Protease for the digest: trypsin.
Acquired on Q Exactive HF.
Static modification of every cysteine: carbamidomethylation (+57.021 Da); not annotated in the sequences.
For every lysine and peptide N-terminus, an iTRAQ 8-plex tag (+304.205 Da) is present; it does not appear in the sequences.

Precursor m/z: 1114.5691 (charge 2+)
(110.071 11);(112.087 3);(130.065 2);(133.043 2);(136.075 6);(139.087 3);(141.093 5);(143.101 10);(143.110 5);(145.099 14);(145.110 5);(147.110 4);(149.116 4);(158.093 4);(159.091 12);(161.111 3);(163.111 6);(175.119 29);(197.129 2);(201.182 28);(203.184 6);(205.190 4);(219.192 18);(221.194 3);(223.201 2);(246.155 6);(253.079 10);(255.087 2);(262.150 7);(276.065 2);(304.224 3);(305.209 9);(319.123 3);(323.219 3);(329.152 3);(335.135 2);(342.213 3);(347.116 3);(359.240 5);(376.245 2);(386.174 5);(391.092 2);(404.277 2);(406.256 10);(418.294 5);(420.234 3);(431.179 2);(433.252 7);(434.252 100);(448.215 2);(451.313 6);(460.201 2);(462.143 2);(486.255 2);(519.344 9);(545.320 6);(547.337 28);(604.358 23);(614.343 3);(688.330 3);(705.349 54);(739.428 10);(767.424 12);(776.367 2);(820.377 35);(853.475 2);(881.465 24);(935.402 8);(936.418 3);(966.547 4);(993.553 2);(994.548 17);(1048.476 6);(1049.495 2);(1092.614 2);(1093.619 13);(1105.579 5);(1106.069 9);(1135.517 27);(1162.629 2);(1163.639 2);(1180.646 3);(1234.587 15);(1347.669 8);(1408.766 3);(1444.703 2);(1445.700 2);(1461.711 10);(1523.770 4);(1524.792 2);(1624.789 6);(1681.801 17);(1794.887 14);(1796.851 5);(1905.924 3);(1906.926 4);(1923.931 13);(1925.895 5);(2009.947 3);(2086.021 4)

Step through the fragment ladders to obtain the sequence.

The precursor at m/z 1114.5691, charge 2+, has a neutral mass of 2227.124 Da.

y-ion series, C-terminus onward, starting at 19.018 (water plus a proton):
y1 175.119: +156.101 = R
y2 246.155: +71.036 = A
y3 359.240: +113.085 = L/I
y4 545.320: +186.080 = W
y5 705.349: +160.029 = C(+57.02)
y6 820.377: +115.028 = D
y7 935.402: +115.025 = D
y8 1048.476: +113.074 = L/I
y9 1135.517: +87.041 = S
y10 1234.587: +99.070 = V
y11 1347.669: +113.082 = L/I
y12 1461.711: +114.042 = N
y13 1624.789: +163.078 = Y
y14 1681.801: +57.012 = G
y15 1794.887: +113.086 = L/I
Subtract the last y ion from the whole peptide (MH+): 433.24 = E with the terminal +304.21

We read the b series from the N-terminus, starting from a proton (1.007):
b1 434.252: +433.245 = E with the terminal +304.21
b2 547.337: +113.085 = L/I
b3 604.358: +57.021 = G
b4 767.424: +163.066 = Y
b5 881.465: +114.041 = N
b6 994.548: +113.083 = L/I
b7 1093.619: +99.071 = V
b8 1180.646: +87.027 = S
b10 1408.766: +228.120 = possibly D + L/I, or E + V (order not shown)

The peptide that matches is ELGYNLVSLDDCWLAR, with a calculated mass of 2227.125 Da. The mass differences alone cannot distinguish L from I.

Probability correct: 99%
Peak assignments: R-NH3 immonium = 112.087, C(cam) immonium = 133.043, Y immonium = 136.075, y1-NH3 = 158.093, W immonium = 159.091, y1 = 175.119, y2 = 246.155, int(DC) = 276.065, int(CW-CO) = 319.123, int(GYN) = 335.135, y3-NH3 = 342.213, int(CW) = 347.116, y3 = 359.240, int(DDC) = 391.092, a1 = 406.256, int(SLDD) = 431.179, b1 = 434.252, int(LGYN) = 448.215, int(CWL) = 460.201, int(DCW) = 462.143, a2 = 519.344, y4 = 545.320, b2 = 547.337, b3 = 604.358, y5-NH3 = 688.330, y5 = 705.349, a4 = 739.428, b4 = 767.424, y6 = 820.377, a5 = 853.475, b5 = 881.465, y7 = 935.402, b6 = 994.548, y8 = 1048.476, b7 = 1093.619, y9 = 1135.517, b8-H2O = 1162.629, b8-H2O 13C = 1163.639, b8 = 1180.646, y10 = 1234.587, y11 = 1347.669, b10 = 1408.766, y12 = 1461.711, b11 = 1523.770, y13 = 1624.789, y14 = 1681.801, y15 = 1794.887